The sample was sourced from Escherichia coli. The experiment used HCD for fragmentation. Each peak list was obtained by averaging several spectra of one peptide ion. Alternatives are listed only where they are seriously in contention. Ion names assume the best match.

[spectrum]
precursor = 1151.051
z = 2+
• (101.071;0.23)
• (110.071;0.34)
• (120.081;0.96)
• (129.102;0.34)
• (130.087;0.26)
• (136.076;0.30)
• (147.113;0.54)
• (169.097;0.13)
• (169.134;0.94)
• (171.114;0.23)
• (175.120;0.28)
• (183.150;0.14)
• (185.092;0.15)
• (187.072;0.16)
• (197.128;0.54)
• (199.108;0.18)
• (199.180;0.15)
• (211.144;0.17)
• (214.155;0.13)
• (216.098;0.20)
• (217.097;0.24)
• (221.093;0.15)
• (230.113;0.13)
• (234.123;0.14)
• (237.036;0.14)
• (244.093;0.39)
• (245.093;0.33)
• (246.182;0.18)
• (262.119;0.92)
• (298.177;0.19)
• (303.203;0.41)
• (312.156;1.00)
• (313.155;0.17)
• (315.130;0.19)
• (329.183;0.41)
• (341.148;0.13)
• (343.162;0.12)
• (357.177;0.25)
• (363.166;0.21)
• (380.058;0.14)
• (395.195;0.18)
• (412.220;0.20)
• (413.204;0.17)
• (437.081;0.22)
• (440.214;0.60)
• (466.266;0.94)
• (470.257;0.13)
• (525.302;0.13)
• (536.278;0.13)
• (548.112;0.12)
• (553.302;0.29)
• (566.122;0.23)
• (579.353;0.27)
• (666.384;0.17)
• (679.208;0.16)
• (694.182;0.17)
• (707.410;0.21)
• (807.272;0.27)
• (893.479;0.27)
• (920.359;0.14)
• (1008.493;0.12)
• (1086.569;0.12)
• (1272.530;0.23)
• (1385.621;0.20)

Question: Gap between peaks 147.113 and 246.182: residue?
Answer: Here the gap is 99.069, a match for valine (V) with its residue mass of 99.068.

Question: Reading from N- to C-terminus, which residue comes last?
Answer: Lysine, i.e. K.

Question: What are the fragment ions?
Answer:
y1 +K: 147.113
y2 +V: 246.182
y3 +G: 303.203
y4 +Y: 466.266
y5 +I: 579.353
y6 +Q: 707.410
y8 +GE: 893.479
y9 +D: 1008.493
b2 +FN: 262.119
b3 +T: 363.166
y1-H2O: 129.102
y1-NH3: 130.087
b2-NH3: 245.093
a2: 234.123
internal TPV: 298.177
internal PVD: 312.156
internal NTP: 313.155
internal GEQ: 315.130
internal VDQ: 343.162
internal DQL: 357.177
internal NTPV: 412.220
internal TPVD: 413.204
internal PVDQ: 440.214
internal DQLL: 470.257
internal PVDQL: 553.302
internal PVDQLL: 666.384
Q immonium: 101.071
F immonium: 120.081
Y immonium: 136.076

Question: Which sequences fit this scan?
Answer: {"FNTPVDQLLC(+162.05)DGEQIYGVK": 0.99}